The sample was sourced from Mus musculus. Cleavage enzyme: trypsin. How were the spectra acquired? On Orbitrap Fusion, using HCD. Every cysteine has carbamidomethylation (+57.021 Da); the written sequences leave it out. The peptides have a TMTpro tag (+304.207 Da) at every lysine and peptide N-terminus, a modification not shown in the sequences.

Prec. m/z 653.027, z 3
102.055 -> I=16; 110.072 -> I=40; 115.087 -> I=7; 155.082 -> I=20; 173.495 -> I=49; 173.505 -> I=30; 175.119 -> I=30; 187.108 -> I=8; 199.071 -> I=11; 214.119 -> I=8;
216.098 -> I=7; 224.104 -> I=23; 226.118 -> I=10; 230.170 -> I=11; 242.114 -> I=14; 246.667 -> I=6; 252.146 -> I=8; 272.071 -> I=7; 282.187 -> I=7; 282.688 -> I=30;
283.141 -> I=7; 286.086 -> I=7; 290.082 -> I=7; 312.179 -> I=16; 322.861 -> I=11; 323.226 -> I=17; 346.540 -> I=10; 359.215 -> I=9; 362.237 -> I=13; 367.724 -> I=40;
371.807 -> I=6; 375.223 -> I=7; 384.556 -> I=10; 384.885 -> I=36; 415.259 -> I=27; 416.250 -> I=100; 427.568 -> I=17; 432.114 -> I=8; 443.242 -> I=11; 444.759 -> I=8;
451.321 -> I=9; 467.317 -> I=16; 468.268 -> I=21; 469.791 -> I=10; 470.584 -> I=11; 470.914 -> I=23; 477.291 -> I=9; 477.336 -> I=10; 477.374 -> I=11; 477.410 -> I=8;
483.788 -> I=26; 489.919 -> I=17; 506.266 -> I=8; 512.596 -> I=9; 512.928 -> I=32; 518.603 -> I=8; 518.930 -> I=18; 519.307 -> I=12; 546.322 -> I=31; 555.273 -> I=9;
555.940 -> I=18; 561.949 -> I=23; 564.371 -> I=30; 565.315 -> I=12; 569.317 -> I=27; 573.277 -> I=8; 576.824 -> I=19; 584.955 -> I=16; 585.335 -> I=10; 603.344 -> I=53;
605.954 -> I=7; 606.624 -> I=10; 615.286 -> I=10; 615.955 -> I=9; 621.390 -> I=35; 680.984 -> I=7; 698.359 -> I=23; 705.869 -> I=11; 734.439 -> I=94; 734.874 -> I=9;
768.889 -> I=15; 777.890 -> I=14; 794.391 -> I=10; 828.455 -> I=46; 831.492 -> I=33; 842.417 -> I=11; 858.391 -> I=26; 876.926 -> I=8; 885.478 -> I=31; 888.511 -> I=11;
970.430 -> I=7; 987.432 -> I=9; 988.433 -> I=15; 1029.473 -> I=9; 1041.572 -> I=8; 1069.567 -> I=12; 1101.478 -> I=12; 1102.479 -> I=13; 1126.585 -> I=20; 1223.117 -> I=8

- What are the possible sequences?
  GPSGPQGPSGPP(ox)GP(ox)K - 0.90

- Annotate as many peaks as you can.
  224.104 internal PSG-H2O, 242.114 internal PSG, 282.688 y2++, 283.141 internal GPQ, 362.237 b1, 367.724 y4++, 416.250 y5++, 444.759 y6++, 451.321 y1, 546.322 b3, 564.371 y2, 565.315 y9++, 585.335 b4-H2O, 603.344 b4, 621.390 y3, 734.439 y4, 828.455 b6, 831.492 y5, 885.478 b7, 888.511 y6, 1041.572 a9, 1069.567 b9, 1126.585 b10